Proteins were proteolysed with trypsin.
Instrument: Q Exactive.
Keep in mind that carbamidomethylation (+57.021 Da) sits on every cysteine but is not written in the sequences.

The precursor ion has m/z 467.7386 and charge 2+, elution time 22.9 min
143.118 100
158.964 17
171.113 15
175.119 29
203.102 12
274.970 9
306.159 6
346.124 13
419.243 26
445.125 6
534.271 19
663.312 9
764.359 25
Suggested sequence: GITEDLMR
Chance of being right: 99%
Elemental formula: C38H67N11O14S
Error: +3.9 ppm
Intensity explained: 85%
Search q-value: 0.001
Order taken from the database: G1-I2
Fragment annotation: a2 143.118 | b2 171.113 | y1 175.119 | y2 306.159 | int TED 346.124 | y3 419.243 | y4 534.271 | y5 663.312 | y6 764.359